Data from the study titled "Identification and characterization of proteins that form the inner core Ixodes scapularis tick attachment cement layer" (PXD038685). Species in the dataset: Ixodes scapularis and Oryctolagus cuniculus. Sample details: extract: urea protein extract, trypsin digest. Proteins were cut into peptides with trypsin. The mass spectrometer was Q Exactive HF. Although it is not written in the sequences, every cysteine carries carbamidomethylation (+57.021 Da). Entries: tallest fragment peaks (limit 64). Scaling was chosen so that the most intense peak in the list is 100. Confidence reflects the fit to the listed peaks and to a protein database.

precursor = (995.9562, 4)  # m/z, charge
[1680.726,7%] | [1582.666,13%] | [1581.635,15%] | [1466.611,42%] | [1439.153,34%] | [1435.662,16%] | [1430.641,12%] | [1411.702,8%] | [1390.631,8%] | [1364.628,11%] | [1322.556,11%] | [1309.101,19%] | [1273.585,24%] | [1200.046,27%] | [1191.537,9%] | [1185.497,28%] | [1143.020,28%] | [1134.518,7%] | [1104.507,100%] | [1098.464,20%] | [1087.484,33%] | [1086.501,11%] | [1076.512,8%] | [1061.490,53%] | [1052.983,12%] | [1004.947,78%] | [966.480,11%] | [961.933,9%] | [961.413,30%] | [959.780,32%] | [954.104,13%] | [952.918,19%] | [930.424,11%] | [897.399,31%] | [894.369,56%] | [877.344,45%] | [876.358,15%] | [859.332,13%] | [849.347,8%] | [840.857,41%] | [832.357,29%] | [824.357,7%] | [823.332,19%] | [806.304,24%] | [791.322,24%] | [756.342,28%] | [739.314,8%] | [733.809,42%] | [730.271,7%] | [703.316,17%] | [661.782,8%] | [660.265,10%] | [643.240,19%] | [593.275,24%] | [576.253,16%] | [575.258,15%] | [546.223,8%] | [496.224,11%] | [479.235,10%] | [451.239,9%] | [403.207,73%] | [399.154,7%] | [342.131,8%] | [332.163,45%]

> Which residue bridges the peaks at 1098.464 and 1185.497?
Observed difference: 87.033. Matching residue: serine (S). Residue mass: 87.032.

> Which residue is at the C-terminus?
Arginine, symbol R.

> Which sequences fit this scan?
  FGPDENYAPIPYAFNYLSQLVDGSHSHEEQGDGNGR (prob. 99%)

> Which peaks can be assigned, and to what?
b10 = 1104.51 | y19++ = 1004.95 | y4 = 403.21 | b8 = 894.37 | y20++ = 1061.49 | b8-NH3 = 877.34 | YAP internal = 332.16 | y14++ = 733.81 | y14 = 1466.61 | y16++ = 840.86 | y26++ = 1439.15 | b10-NH3 = 1087.48 | y26+++ = 959.78 | y17++ = 897.40 | y9 = 961.41 | y8 = 832.36 | y11 = 1185.50 | PYAFNY internal = 756.34 | y21++ = 1143.02 | y22++ = 1200.05 | PYAFN internal = 593.28 | y23++ = 1273.59 | y15++ = 791.32 | b7-NH3 = 806.30 | y10 = 1098.46 | y18-NH3++ = 952.92 | b6-NH3 = 643.24 | y24++ = 1309.10 | b7 = 823.33 | y7 = 703.32 | b13 = 1435.66 | y6 = 575.26 | b8-H2O = 876.36 | y15 = 1581.64 | y20-NH3++ = 1052.98 | y26-NH3++ = 1430.64 | b12 = 1364.63 | y12 = 1322.56 | b10-H2O = 1086.50 | YAFN internal = 496.22 | PYAF internal = 479.24 | b6 = 660.27 | y22-NH3++ = 1191.54 | y25++ = 1390.63 | b5 = 546.22 | a10 = 1076.51 | y12++ = 661.78 | PDE internal = 342.13 | y21-NH3++ = 1134.52 | GPDE internal = 399.15